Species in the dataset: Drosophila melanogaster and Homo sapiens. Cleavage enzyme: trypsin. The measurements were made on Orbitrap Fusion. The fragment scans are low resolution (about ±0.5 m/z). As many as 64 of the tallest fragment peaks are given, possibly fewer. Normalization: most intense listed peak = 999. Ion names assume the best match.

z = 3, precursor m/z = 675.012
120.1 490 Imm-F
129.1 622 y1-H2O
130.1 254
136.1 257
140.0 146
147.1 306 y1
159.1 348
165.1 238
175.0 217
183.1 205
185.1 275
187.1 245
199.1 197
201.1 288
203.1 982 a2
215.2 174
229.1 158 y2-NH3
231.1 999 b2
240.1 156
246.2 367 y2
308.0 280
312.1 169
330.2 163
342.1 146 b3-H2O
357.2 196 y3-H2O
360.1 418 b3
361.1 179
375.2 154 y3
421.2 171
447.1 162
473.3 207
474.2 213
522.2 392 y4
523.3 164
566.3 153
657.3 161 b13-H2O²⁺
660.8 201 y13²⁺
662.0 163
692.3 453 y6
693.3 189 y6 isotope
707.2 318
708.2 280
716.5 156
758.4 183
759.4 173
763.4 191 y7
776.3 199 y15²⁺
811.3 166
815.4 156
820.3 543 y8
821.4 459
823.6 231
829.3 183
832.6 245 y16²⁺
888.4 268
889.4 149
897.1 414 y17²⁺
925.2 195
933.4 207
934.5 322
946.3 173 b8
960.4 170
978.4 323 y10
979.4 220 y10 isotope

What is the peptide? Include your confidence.
TEELTEKDVGTGAGLFEVK (prob. 0.99)

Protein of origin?
T-complex protein 1 subunit gamma (CCT3, P48605, Drosophila melanogaster), residues 337 to 355.

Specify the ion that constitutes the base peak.
Peak at m/z 231.1, assigned b2: the first 2 residues (TE), charge 1+.